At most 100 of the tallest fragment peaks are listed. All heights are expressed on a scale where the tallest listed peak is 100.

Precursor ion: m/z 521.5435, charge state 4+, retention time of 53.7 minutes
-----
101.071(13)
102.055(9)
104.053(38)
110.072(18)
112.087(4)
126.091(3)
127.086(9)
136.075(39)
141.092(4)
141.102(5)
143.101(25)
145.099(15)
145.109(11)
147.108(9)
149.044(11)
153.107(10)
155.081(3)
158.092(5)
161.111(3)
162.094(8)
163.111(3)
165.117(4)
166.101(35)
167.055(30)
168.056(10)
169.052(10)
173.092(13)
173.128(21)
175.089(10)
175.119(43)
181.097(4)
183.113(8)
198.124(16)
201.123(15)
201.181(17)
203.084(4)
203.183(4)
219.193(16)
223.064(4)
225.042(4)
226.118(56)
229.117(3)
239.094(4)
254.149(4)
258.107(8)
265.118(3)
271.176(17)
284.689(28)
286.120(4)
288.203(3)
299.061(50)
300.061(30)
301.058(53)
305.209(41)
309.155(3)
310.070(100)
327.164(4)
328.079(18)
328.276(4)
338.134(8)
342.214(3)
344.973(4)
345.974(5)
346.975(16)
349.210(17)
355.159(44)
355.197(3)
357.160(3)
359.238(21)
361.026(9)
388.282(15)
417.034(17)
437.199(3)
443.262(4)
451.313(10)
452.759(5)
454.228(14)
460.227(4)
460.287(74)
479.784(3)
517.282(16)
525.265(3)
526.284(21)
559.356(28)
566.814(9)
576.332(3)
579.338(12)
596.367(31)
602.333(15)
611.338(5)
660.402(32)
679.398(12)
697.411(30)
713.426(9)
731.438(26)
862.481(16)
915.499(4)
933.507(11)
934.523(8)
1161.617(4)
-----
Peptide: K(+304.21)YTPQEVAMATVTALR
Assignment confidence: 65%
Alternative assignments: (+304.21)-KYTPQEVAMATVTALR [35%]
Protein: Fructose-bisphosphate aldolase (A0A161BXA8) | Residues: 243-258
Peak assignments under the best match: imm Q = 101.071, imm E = 102.055, imm M = 104.053, imm R-NH3 = 112.087, imm Y = 136.075, y1-NH3 = 158.092, y1 = 175.119, y2-NH3 = 271.176, y2 = 288.203, tag ion = 305.209, int. TPQ-H2O = 309.155, int. TPQ = 327.164, y3-NH3 = 342.214, b3^2 = 349.210, int. PQE = 355.159, y3 = 359.238, y4-NH3 = 443.262, b5-H2O^2 = 452.759, int. PQEV = 454.228, y4 = 460.287, precursor-NH3^4 = 517.282, int. PQEVA = 525.265, b6^2 = 526.284, y5 = 559.356, b7-H2O^2 = 566.814, b2-NH3 = 579.338, b2 = 596.367, b8-H2O^2 = 602.333, b8^2 = 611.338, y6 = 660.402, b3-H2O = 679.398, b3 = 697.411, y7-H2O = 713.426, y7 = 731.438, y8 = 862.481, y9-H2O = 915.499, y9 = 933.507, y11 = 1161.617

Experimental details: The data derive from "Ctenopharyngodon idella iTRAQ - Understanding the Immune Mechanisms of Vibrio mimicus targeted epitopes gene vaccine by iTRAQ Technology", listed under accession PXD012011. In terms of species, the sample is from Ctenopharyngodon idella. Digested with trypsin. The mass spectrometer used for acquisition was Q Exactive.